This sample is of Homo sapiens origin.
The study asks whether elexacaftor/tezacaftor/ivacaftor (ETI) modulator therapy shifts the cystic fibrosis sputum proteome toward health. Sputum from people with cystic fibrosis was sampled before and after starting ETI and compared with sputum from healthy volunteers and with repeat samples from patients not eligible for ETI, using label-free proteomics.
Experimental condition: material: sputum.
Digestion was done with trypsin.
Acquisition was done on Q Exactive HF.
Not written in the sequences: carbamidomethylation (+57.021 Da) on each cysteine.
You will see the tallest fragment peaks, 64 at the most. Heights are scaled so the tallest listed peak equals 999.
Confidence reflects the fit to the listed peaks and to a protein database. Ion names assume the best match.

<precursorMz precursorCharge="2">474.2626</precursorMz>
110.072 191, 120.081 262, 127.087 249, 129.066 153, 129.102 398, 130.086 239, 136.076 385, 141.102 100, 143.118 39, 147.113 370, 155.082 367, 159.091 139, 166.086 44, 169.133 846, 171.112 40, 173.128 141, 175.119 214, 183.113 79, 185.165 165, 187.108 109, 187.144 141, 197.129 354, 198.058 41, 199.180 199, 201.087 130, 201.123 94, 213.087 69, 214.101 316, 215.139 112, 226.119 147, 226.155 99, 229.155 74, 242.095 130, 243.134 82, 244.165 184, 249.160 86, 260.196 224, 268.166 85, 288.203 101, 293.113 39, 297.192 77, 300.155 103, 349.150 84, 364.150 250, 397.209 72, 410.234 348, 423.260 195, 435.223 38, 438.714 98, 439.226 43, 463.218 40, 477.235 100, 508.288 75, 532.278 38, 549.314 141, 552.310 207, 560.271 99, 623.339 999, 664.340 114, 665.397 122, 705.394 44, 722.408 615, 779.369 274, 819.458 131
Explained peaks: y1 +K at 147.11, y2 +L at 260.20, y3 +Y at 423.26, y5 +AE at 623.34, y6 +V at 722.41, y7 +P at 819.46, y7++ at 410.23, b2 +AG at 129.07, b3 +P at 226.12, y1-H2O at 129.10, y1-NH3 at 130.09, int PVA at 268.17, int VAE at 300.16, int AEY at 364.15, int PVAE at 397.21, int VAEY at 463.22, int AEYL at 477.24, int PVAEY at 560.27, Imm-Y at 136.08
Possible identities: {"AGPVAEYLK": "very strong"}
Modifications: none
Formula: C44H70N10O13
Precursor error: -1.8 ppm
Share of listed intensity explained: 43%
Bonds covered: 6 of 8
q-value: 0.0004
Protein: Adenylyl cyclase-associated protein 1 (CAP1, Q01518)
Species: Homo sapiens
Precursor neutral mass: 946.511 Da
Cleavage: one end was not made by the enzyme